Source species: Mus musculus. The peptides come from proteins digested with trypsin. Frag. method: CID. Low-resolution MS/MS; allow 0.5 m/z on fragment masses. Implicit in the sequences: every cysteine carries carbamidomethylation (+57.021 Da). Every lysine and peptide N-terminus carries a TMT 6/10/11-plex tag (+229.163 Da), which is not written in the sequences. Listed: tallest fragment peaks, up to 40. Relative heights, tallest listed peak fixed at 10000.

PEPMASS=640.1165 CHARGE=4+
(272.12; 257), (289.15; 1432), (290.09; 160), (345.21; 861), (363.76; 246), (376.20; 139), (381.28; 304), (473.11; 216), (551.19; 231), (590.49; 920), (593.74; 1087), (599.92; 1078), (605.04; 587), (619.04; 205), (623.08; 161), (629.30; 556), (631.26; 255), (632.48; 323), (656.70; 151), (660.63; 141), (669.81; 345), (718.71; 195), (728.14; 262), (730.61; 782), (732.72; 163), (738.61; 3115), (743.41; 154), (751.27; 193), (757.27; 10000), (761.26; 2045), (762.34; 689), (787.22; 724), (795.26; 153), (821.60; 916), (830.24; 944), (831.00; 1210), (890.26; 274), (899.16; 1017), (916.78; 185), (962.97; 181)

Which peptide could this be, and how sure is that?
DPAGRPLLLTPVLSHPIFDNR
Estimated probability: 99%

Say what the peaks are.
- y2-NH3, 272.12
- y2, 289.15
- b1, 345.21
- b5++, 363.76
- y6++, 381.28
- y4, 551.19
- y10-H2O++, 590.49
- b10++, 632.48
- b12++, 730.61
- y20+++, 738.61
- b19+++, 757.27
- y6, 761.26
- y6 isotope, 762.34
- b13++, 787.22
- b14-H2O++, 821.60
- b14++, 831.00
- b15-H2O++, 890.26
- b15++, 899.16